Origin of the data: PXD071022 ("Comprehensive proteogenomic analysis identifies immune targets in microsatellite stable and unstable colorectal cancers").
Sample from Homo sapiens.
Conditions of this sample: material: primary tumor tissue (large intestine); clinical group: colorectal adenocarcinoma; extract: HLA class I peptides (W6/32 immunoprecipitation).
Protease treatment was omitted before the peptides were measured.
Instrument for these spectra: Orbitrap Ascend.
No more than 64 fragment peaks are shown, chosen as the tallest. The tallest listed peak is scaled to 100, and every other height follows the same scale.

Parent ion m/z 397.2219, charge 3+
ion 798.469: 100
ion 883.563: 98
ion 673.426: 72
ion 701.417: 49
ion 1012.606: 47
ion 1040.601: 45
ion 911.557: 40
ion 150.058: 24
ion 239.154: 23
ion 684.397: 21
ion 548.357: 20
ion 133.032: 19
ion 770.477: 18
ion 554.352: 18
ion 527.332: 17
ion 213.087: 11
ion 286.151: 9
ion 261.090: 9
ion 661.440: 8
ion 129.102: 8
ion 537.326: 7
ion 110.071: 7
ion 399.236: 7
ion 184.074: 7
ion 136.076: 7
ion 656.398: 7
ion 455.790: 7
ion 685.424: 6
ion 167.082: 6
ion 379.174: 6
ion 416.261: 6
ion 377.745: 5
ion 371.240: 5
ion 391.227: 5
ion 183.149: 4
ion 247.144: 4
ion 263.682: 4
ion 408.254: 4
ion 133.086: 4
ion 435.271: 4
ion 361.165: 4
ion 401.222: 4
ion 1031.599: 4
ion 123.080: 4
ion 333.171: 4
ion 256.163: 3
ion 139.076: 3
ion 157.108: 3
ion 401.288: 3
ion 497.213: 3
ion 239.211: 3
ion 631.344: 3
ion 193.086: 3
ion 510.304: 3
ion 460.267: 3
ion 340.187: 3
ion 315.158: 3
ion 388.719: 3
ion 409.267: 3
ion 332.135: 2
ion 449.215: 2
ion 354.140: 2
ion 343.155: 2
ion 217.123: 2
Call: RRIQFPIEM 99%
Modified residues: none; Intensity explained: 67%; Bonds covered: 6 of 8; Neutral mass: 1188.644 Da; Order not fixed by the main ion series: I3-Q4
Ion assignments: [(150.058, "y1 +M"), (157.108, "b2(2+) +RR"), (554.352, "b4 +IQ"), (701.417, "b5 +F"), (798.469, "b6 +P"), (911.557, "b7 +I"), (1040.601, "b8 +E"), (261.090, "y2-18"), (409.267, "b3-17"), (537.326, "b4-17"), (684.397, "b5-17"), (391.227, "b6-17(2+)"), (673.426, "a5"), (770.477, "a6"), (883.563, "a7"), (1012.606, "a8"), (340.187, "int(PIE)")]